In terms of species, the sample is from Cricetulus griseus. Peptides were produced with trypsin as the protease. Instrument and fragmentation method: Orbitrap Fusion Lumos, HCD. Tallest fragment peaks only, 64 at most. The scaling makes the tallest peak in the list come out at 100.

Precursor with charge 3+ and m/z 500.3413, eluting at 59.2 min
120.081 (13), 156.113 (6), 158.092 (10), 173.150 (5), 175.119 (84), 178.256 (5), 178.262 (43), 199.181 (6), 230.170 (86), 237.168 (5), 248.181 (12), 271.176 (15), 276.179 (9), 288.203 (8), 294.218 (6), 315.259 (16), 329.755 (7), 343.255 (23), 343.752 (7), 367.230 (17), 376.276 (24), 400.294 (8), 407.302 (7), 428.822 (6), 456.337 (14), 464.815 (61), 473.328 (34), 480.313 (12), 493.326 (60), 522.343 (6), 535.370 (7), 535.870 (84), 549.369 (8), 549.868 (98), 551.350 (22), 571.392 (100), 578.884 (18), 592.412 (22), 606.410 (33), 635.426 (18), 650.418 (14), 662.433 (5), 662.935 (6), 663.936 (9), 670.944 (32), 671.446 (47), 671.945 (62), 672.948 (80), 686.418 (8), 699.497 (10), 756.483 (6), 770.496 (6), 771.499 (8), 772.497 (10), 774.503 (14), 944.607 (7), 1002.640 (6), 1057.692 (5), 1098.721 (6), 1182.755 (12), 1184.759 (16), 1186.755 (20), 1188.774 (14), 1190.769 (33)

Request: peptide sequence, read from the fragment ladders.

At charge 3+, a precursor m/z of 500.3413 gives a neutral mass of 1498.002 Da.

y ions in order from the C-terminus, measured from water plus a proton (19.018):
y1 175.119: +156.101 = R
y2 288.203: +113.084 = L/I
y? 571.392: +283.189 = unidentified residues
y? 686.418: +115.026 = D
Remainder from the last y ion to MH+: 812.59 = unidentified residues

b fragments, read from the N-terminus, starting with one proton (1.007):
b1 343.255: +342.248 = L/I with the terminal +229.16
b2 456.337: +113.082 = L/I
b? 1098.721: +642.384 = unidentified residues
Taking water and the last b ion from MH+ leaves 382.28 = unidentified residues

Between the cleavages of b 456.337 and y 686.418, by the precursor mass: 357.26 = K(+229.16)
Between the cleavages of b 1098.721 and y 571.392, by the precursor mass: 170.10 = a gap (could be A + V, or G + L/I, in either order)
Between the cleavages of b 1098.721 and y 288.203, by the precursor mass: 113.09 = L/I

These steps get as far as (tmt)-LLK(tmt)D<170.10>LLR, leaving the gaps open. Each L may be isoleucine.

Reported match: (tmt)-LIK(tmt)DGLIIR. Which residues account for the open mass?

170.10: GL, 170.106 by calculation
The peptide's calculated mass is 1498.001 Da.

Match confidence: secure, 99%
Ion assignments:
158.092 y1-NH3
175.119 y1
230.170 cleaved tag
271.176 y2-NH3
288.203 y2
315.259 a1
343.255 b1
407.302 b3(2+)
456.337 b2
464.815 b4(2+)
493.326 b5(2+)
522.343 y7(2+)
549.868 b6(2+)
571.392 y5
578.884 y8(2+)
606.410 b7(2+)
686.418 y6
1098.721 b6